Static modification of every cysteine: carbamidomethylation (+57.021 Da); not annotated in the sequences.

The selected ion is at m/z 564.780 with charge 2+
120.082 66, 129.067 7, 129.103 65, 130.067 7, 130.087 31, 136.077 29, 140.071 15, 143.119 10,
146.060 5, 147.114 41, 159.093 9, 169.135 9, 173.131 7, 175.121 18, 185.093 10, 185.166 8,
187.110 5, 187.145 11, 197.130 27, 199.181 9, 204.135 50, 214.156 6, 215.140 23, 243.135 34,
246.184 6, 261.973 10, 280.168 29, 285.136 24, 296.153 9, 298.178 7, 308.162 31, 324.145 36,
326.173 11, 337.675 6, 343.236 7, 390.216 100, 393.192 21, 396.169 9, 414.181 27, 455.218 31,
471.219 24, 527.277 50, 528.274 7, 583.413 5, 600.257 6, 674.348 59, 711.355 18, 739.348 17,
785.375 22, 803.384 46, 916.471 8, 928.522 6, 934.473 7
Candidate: [-17.0265]-QTLEFHWGK (prob. 0.99)
Formula: C54H73N13O14
Share of listed intensity explained: 82%
Cleavages seen: 7 of 8
Observed mass: 1127.545 Da
Peak assignments: imm. F at 120.082, y(1)-H2O at 129.103, y(1)-NH3 at 130.087, y(1) at 147.114, imm. W at 159.093, a(2) at 185.093, y(2)-NH3 at 187.110, internal TL-CO at 187.145, internal TL-H2O at 197.130, y(2) at 204.135, internal TL at 215.140, internal LE at 243.135, internal FH at 285.136, internal HW-CO at 296.153, a(3) at 298.178, b(3)-H2O at 308.162, internal HW at 324.145, b(3) at 326.173, y(5)++ at 337.675, y(3) at 390.216, y(6)-H2O++ at 393.192, internal EFH-H2O at 396.169, internal EFH at 414.181, b(4) at 455.218, internal FHW at 471.219, y(4) at 527.277, internal EFHW at 600.257, y(5) at 674.348, a(6) at 711.355, b(6) at 739.348, y(6)-H2O at 785.375, y(6) at 803.384, y(7) at 916.471

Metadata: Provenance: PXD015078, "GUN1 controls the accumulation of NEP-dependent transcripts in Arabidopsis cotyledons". Sample from Arabidopsis thaliana. Sample details: strain: Col-0; genotype: wild type; material: seedlings (cotyledons); treatment: lincomycin; time: 6 days after sowing; extract: soluble protein fraction. Digestion: trypsin. Instrument used: Q Exactive.